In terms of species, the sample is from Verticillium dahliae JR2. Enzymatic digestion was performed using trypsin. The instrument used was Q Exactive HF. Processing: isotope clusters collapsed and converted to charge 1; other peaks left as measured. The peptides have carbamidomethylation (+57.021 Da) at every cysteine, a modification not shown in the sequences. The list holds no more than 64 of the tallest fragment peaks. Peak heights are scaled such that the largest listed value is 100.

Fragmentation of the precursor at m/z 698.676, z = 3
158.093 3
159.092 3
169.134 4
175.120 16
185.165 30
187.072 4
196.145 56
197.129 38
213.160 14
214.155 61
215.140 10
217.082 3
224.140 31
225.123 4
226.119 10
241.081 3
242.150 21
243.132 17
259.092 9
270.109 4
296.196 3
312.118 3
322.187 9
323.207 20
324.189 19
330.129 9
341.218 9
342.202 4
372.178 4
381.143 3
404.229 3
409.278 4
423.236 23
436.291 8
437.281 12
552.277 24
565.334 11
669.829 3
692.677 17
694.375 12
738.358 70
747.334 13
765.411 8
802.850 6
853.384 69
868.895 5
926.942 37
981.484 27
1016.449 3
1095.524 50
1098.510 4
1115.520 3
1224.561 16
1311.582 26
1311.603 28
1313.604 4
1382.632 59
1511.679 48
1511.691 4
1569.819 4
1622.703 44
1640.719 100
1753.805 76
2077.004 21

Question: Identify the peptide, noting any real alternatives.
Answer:
1. QIVIEEASENKDWETFR (near certain)

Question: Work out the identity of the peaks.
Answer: 175.120 -> y1, 322.187 -> y2, 423.236 -> y3, 552.277 -> y4, 738.358 -> y5, 853.384 -> y6, 981.484 -> y7, 1095.524 -> y8, 1224.561 -> y9, 1311.603 -> y10, 1382.632 -> y11, 1511.679 -> y12, 1640.719 -> y13, 1753.805 -> y14, 926.942 -> y15(2+), 242.150 -> b2, 341.218 -> b3, 158.093 -> y1-NH3, 747.334 -> y12-H2O(2+), 1622.703 -> y13-H2O, 868.895 -> y14-NH3(2+), 224.140 -> b2-H2O, 225.123 -> b2-NH3, 323.207 -> b3-H2O, 324.189 -> b3-NH3, 436.291 -> b4-H2O, 437.281 -> b4-NH3, 565.334 -> b5-H2O, 694.375 -> b6-H2O, 765.411 -> b7-H2O, 669.829 -> b12-H2O(2+), 214.155 -> a2, 692.677 -> prec-H2O(3+), 185.165 -> int. IV-CO, 213.160 -> int. IV, 215.140 -> int. IE-CO, 217.082 -> int. SE, 241.081 -> int. EE-H2O, 243.132 -> int. IE, 259.092 -> int. EE, 312.118 -> int. EEA-H2O, 330.129 -> int. EEA, 342.202 -> int. VIE, 372.178 -> int. IEE, 159.092 -> imm. W

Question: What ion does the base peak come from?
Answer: m/z 1640.719, ion y13, the last 13 residues (EEASENKDWETFR), charge 1+.